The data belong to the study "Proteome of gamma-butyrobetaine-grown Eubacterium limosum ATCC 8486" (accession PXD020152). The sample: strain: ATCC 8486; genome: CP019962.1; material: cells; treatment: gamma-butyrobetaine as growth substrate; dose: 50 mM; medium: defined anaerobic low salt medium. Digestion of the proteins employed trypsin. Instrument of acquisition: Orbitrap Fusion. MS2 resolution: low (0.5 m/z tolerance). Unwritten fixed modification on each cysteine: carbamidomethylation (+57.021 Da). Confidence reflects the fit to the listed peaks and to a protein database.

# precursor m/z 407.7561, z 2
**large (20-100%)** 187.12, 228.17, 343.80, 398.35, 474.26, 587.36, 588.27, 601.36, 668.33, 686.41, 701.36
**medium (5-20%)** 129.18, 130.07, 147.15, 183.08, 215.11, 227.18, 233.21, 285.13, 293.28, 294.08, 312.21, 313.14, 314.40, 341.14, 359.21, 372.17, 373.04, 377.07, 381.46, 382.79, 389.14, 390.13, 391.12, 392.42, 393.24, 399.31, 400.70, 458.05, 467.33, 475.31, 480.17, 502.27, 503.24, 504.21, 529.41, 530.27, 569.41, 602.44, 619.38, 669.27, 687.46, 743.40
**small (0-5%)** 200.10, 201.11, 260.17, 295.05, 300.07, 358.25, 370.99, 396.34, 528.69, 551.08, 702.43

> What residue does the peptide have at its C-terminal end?
Lysine, i.e. K.

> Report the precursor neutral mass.
It is 813.498 Da, since (m/z − 1.00728) × 2 gives that value.

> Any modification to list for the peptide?
No, there is none to report.

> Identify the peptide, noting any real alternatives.
AGVLDLVK
Confidence: 0.99
Lower-ranked matches: nothing close

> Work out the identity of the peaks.
147.15 y1+; 359.21 y3+; 474.26 y4+; 587.36 y5+; 686.41 y6+; 343.80 y6++; 743.40 y7+; 372.17 y7++; 668.33 b7+; 200.10 a3+; 228.17 b3+ or y2-H2O+; 341.14 b4+ or y3-H2O+; 475.31 y4+ M+1; 588.27 y5+ M+1; 669.27 b7+ M+1; 687.46 y6+ M+1

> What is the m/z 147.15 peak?
The m/z 147.15 peak is y1+, meaning the last residue (K), charge 1+.

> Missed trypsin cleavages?
Missed cleavages: none.